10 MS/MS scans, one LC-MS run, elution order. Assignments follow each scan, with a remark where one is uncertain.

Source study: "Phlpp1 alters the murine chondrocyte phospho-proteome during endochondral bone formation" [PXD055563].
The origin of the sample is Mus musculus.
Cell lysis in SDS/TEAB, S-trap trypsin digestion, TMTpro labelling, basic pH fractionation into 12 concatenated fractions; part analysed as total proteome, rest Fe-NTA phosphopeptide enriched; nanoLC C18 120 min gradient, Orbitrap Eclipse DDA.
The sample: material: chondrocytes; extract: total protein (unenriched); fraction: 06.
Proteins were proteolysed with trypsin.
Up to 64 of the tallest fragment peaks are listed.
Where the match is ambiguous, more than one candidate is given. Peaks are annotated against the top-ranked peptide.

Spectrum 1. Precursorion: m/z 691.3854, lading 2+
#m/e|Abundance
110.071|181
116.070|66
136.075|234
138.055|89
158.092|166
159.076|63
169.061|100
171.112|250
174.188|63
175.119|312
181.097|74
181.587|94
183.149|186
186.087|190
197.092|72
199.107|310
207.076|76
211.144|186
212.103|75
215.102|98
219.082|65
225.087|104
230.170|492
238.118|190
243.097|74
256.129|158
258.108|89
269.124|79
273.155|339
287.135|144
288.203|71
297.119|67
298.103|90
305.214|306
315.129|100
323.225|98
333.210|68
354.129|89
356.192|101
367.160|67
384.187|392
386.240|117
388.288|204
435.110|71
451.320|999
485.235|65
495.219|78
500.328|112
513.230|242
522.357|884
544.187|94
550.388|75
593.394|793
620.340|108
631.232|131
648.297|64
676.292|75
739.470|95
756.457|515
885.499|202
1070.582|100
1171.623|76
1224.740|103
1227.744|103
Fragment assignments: y1 451.320, y2 522.357, y3 593.394, y4 756.457, y5 885.499, y7 1070.582, y8 1171.623, b2 211.144, a2 183.149, int. PTG-H2O 238.118, int. PTG 256.129, int. TGQ-H2O 269.124, int. TGQ 287.135, int. GQE-H2O 297.119, int. GQE 315.129, int. PTGQ 384.187, int. PTGQE 513.230, int. PTGQEY 676.292, Imm-Y 136.075, tag ion 305.214
Best candidate: IPTGQEYAAK[TMTpro]
Match confidence: 99%
Precursor error: -0.8 ppm
Source protein: Calcium/calmodulin-dependent protein kinase type II subunit delta (Camk2d, Q6PHZ2)
Observed mass: 1380.756 Da

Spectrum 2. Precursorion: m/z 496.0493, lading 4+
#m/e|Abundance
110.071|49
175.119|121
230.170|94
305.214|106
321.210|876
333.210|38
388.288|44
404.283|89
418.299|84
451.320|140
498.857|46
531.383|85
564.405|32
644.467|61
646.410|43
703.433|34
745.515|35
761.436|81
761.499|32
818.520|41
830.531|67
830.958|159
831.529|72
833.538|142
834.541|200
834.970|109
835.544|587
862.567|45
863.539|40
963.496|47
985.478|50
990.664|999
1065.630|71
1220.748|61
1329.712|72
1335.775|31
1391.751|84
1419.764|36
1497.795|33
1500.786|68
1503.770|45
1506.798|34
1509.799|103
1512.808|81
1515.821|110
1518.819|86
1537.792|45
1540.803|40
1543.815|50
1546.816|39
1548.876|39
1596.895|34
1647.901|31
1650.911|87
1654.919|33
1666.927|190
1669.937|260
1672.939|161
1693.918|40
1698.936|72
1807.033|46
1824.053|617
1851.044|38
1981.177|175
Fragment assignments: y1 451.320, y3(2+) 498.857, y5 1220.748, y6 1335.775, b1 404.283, b3 646.410, b4 761.436, b6 985.478, prec 1981.177, tag ion 305.214
Best candidate: [TMTpro]-VLEDSDLK[TMTpro]K[TMTpro] + a sodium ion in place of a proton (+21.982 Da) (site open)
Match confidence: 40%
Observed mass: 1980.168 Da

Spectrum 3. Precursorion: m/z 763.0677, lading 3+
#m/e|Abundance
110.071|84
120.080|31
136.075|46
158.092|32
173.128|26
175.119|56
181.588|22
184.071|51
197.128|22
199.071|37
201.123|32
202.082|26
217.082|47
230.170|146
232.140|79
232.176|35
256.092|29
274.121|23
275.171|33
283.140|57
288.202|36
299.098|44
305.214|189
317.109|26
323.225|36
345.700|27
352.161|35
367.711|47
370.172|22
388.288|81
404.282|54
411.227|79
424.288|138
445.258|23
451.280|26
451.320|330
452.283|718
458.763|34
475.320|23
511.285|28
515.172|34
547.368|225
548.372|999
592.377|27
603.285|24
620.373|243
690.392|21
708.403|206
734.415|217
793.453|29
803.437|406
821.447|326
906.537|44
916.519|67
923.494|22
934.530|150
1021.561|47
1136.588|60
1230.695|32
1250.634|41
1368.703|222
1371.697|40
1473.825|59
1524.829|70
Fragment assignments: y1 451.320, y2 548.372, y3 708.403, b1 452.283, b3 620.373, b4 734.415, b5 821.447, b6 934.530, b7 1021.561, b8 1136.588, b10 1250.634, y3-H2O 690.392, b5-H2O 803.437, b6-H2O 916.519, a1 424.288, a3 592.377, a5 793.453, a6 906.537, int. SI-CO 173.128, int. NS-H2O 184.071, int. SE-H2O 199.071, int. SI 201.123, int. NS 202.082, int. SE 217.082, int. LC[Carbamidomethyl] 274.121, int. PAN 283.140, int. SN[Deamidated]GG 317.109, int. PANS 370.172, Imm-F 120.080, tag ion 305.214
Best candidate: [TMTpro]-FPANSISN[Deamidated]GGSELC[Carbamidomethyl]PK[TMTpro]
Match confidence: 99%
Precursor error: +0.1 ppm
Source protein: Collagen alpha-1(IX) chain (Col9a1, Q05722)
Observed mass: 2286.181 Da

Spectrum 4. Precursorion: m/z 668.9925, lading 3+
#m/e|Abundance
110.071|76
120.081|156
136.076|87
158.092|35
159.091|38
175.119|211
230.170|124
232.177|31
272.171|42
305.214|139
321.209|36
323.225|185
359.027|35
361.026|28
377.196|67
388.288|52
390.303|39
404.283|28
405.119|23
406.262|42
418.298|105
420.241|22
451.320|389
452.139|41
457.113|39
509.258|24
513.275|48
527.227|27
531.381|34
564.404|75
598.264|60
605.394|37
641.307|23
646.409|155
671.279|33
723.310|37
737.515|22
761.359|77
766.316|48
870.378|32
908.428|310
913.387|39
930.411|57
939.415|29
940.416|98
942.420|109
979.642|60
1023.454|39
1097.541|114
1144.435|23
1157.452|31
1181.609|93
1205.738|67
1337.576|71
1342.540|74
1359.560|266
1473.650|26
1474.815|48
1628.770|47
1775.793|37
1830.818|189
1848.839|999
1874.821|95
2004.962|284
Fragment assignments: y1 175.119, y3 377.196, y7 761.359, y8 908.428, y9 1023.454, y12 1359.560, b1 418.298, b2 531.381, b3 646.409, b7 1097.541, b12 1628.770, y1-NH3 158.092, y10-NH3 1157.452, y12-NH3 1342.540, y12-H2O(2+) 671.279, a1 390.303, prec 2004.962, int. DQGE[Cation:Na] 452.139, Imm-F 120.081, tag ion 305.214
Best candidate: [TMTpro]-ILDQGEDFPASEMAR with a sodium ion in place of a proton (+21.982 Da); the site is not settled
Match confidence: 90%
Source protein: Endoplasmic reticulum resident protein 29 (Erp29, P57759)
Observed mass: 2003.956 Da

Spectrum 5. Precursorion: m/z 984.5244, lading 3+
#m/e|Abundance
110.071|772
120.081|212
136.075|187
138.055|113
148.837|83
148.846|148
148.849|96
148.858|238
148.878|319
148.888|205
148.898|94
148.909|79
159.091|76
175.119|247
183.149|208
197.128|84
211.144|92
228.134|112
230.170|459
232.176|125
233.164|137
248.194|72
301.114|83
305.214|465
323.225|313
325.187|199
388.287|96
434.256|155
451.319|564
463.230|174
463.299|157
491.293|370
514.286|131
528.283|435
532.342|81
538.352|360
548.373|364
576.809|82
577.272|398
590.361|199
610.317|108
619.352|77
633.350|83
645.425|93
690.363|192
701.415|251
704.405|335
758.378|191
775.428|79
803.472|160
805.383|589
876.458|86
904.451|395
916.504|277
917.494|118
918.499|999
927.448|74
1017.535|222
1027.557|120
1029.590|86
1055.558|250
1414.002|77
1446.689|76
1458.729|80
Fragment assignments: y1 451.319, y2 538.352, y3 701.415, y5 916.504, y6 1029.590, y10 1458.729, b1 491.293, b2 590.361, b3 704.405, b4 803.472, b5 918.499, b6 1055.558, b6(2+) 528.283, b7(2+) 576.809, b8(2+) 633.350, b11(2+) 775.428, a1 463.299, a6 1027.557, int. PI-CO 183.149, int. PI 211.144, int. IN 228.134, int. PIN 325.187, int. DHPI 463.230, int. PINLGD 610.317, Imm-H 110.071, Imm-Y 136.075, Imm-W 159.091, tag ion 305.214
Best candidate: [TMTpro]-WVNVDHPINLGDEQLSQYSK[TMTpro] at M+1
Match confidence: 99%
Source protein: E3 ubiquitin-protein ligase RNF10 (Rnf10, Q3UIW5)
Observed mass: 2950.551 Da (M+1 peak)

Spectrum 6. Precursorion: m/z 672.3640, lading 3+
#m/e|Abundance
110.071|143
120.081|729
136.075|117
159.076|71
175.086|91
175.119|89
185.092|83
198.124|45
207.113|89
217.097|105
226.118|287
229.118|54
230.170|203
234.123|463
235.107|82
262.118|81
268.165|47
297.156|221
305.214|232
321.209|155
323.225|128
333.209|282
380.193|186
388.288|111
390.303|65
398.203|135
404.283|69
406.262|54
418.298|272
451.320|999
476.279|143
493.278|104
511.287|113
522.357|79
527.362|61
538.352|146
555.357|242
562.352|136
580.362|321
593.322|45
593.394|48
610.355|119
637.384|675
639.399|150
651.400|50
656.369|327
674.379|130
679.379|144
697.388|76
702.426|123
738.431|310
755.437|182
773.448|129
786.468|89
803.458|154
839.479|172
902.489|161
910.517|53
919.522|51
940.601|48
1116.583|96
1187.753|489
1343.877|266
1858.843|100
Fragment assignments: y1 451.320, y2 580.362, y3 637.384, y4 738.431, y5 839.479, y6 910.517, b2 262.118, y2-H2O 562.352, a2 234.123, int. PQA 297.156, int. PQAT 398.203, int. PQATL 511.287, int. PQATLV 610.355, Imm-F 120.081, tag ion 305.214
Best candidate: NFPQATLVSFATTGEK[TMTpro]
Match confidence: 90%
Precursor error: +0.3 ppm
Source protein: ER membrane protein complex subunit 1 (Emc1, Q8C7X2)
Observed mass: 2014.070 Da

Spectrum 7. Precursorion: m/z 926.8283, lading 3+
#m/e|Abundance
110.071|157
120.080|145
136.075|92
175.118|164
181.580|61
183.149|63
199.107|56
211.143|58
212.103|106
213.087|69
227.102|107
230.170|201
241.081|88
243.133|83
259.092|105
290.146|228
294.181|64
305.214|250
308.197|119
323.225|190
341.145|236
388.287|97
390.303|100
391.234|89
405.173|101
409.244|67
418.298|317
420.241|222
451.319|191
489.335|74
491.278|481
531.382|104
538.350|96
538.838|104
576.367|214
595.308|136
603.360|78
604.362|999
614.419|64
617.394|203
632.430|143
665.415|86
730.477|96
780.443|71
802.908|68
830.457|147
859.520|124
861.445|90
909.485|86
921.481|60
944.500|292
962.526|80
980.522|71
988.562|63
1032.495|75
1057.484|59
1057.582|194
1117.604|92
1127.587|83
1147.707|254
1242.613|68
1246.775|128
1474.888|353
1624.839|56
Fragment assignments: y3 665.415, y4 780.443, y5 909.485, y6 980.522, y7 1127.587, y8 1242.613, y12 1624.839, y13(2+) 861.445, b1 420.241, b2 491.278, b3 604.362, b5 830.457, b6 944.500, b7 1057.582, a3 576.367, int. LPP 308.197, int. PEN 341.145, int. PPLT 409.244, int. PPLTAD 595.308, Imm-F 120.080, tag ion 305.214
Best candidate: [TMTpro]-DAIPENLPPLTADFAEDK[TMTpro]DV
Match confidence: 99%
Precursor error: +0.4 ppm
Source protein: Albumin (ALB, P02769)
Observed mass: 2777.463 Da

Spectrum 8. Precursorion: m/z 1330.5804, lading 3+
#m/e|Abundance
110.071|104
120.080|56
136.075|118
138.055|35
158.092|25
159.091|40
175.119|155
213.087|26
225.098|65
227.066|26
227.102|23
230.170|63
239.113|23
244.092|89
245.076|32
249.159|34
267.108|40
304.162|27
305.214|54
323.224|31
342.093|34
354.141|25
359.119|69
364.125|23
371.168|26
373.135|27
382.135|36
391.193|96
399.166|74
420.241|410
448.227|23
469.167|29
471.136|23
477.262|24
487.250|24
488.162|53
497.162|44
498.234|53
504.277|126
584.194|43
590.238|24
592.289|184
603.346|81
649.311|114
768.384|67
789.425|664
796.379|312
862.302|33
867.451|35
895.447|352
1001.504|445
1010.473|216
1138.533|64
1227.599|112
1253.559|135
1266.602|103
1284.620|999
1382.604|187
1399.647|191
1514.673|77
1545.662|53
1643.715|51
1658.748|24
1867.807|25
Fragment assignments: y1 175.119, y2 304.162, y3 391.193, y4 504.277, y5 603.346, y6 789.425, y8 1001.504, y10 1227.599, y11 1284.620, b1 420.241, b2 477.262, b3 592.289, b4 649.311, b5 796.379, b6 895.447, b7 1010.473, b8 1138.533, b9 1253.559, b10 1382.604, b11 1545.662, b12 1658.748, y1-NH3 158.092, y4-NH3 487.250, y11-H2O 1266.602, a5 768.384, a6 867.451, int. PD 213.087, int. SH 225.098, int. DE-H2O 227.066, int. PE 227.102, int. HE-CO 239.113, int. DQ 244.092, int. DE 245.076, int. HE 267.108, int. SHE 354.141, int. DQD 359.119, int. HED-H2O 364.125, int. QDE 373.135, int. HED 382.135, int. PDW 399.166, int. SHED 469.167, int. DQDE 488.162, int. PDWV 498.234, Imm-H 110.071, Imm-F 120.080, Imm-Y 136.075, Imm-W 159.091, tag ion 305.214
Best candidate: [TMTpro]-N[Deamidated]GDGFVDQDEYIADMFSHEDNGPEPDWVLSER at M+1
Match confidence: 90%
Source protein: Reticulocalbin-1 (Rcn1, Q05186)
Observed mass: 3988.719 Da (M+1 peak)

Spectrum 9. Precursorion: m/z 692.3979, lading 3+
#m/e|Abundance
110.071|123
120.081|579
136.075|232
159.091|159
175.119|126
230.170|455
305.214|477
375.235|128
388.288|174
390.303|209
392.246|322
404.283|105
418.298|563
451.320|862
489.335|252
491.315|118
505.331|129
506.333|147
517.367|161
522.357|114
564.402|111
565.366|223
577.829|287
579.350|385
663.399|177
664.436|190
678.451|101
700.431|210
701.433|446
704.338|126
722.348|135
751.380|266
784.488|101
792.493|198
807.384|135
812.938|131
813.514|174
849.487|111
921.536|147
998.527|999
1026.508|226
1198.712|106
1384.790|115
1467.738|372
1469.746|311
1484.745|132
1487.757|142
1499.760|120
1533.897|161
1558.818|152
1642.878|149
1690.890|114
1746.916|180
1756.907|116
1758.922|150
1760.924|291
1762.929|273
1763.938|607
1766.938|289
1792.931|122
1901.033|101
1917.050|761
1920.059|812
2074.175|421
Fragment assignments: nothing assigned
Best candidate: unknown
Observed mass: 2074.172 Da

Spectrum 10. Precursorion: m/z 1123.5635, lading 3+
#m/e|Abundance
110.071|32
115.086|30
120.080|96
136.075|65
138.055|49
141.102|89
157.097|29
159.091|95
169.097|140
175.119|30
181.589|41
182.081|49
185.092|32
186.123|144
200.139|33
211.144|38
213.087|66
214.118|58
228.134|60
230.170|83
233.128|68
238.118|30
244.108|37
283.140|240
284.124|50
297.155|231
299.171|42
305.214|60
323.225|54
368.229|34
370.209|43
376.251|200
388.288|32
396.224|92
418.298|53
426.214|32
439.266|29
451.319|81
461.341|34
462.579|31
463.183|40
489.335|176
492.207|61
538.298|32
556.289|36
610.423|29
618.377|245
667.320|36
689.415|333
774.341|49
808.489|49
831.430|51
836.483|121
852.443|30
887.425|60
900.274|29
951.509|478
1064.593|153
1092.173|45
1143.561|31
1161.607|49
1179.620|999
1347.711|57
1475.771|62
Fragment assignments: y1 182.081, b1 376.251, b2 489.335, b3 618.377, b4 689.415, b5 836.483, b6 951.509, b7 1064.593, b8 1179.620, b10 1347.711, b11 1475.771, b8-H2O 1161.607, a2 461.341, a5 808.489, int. PA-CO 141.102, int. GV 157.097, int. PA 169.097, int. SP 185.092, int. VN-CO 186.123, int. VQ-CO 200.139, int. DP 213.087, int. VN 214.118, int. VQ 228.134, int. WG 244.108, int. PAN 283.140, int. DPA 284.124, int. PAQ 297.155, int. ANL 299.171, int. GVNV 370.209, int. PANL 396.224, int. EAFD 463.183, int. PYSGS 492.207, int. PANLAA 538.298, Imm-F 120.080, Imm-Y 136.075, Imm-W 159.091, tag ion 305.214
Best candidate: [TMTpro]-ALEAFDLDPAQWGVNVQPYSGSPANLAAY
Match confidence: 90%
Precursor error: +0.0 ppm
Source protein: Serine hydroxymethyltransferase, mitochondrial (Shmt2, Q9CZN7)
Observed mass: 3367.669 Da